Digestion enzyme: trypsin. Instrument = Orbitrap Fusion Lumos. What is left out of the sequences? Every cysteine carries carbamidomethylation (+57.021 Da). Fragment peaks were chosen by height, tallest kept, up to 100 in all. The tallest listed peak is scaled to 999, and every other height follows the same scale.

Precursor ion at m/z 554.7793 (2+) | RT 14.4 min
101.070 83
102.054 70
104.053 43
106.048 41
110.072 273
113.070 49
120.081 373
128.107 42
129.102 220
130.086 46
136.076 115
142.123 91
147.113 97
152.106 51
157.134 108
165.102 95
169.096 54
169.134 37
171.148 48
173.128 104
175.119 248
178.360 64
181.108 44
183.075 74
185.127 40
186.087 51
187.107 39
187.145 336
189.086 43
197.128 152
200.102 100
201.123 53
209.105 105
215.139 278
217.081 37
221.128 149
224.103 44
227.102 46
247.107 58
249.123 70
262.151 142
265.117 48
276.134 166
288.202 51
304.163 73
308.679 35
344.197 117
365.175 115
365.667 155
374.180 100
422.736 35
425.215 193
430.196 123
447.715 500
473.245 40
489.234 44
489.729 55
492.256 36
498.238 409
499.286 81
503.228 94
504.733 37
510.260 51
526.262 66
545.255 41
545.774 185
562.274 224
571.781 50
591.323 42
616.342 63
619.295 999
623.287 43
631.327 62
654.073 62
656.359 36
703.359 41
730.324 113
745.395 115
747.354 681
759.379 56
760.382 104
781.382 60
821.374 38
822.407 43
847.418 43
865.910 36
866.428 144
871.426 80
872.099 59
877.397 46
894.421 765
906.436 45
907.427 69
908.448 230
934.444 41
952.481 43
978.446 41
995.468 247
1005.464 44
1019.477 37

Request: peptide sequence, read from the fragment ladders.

Precursor m/z 554.7793 at 2+ works out to 1107.544 Da neutral mass.

y ions: C-terminus first, starting mass water plus a proton (19.018):
y1 175.119: +156.101 = R
y2 262.151: +87.032 = S
y3 425.215: +163.064 = Y
y4 562.274: +137.059 = H
y5 619.295: +57.021 = G
y6 747.354: +128.059 = Q
y7 894.421: +147.067 = F
y8 995.468: +101.047 = T
Subtract the last y ion from the whole peptide (MH+): 113.08 = L/I

b-ion series, N-terminus onward, starting at 1.007 (a proton):
b2 215.139: +214.132 = a gap consistent with L/I + T
b(n) 847.418: +632.279 = a gap (residues unknown)
b(n) 934.444: +87.026 = S
Beyond the last b ion, up to the whole peptide (MH+, less water): 156.10 = R

The peptide matched here is LTFQGHYSR; its mass is calculated as 1107.546 Da. The ladders do not distinguish L from I.

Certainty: 0.99
Peak assignments: y1 = 175.119; y2 = 262.151; y3 = 425.215; y4 = 562.274; y5 = 619.295; y6 = 747.354; y6++ = 374.180; y7 = 894.421; y7++ = 447.715; y8 = 995.468; y8++ = 498.238; b2 = 215.139; b7 = 847.418; b8 = 934.444; y6-NH3 = 730.324; y6-H2O++ = 365.175; y6-NH3++ = 365.667; y7-NH3 = 877.397; y8-NH3 = 978.446; y8-H2O++ = 489.234; y8-NH3++ = 489.729; b2-H2O = 197.128; b3-H2O = 344.197; a2 = 187.145; prec-H2O++ = 545.774; internal QG = 186.087; internal TF-CO = 221.128; internal TF = 249.123; internal FQ = 276.134; imm. Q = 101.070; imm. H = 110.072; imm. F = 120.081; imm. Y = 136.076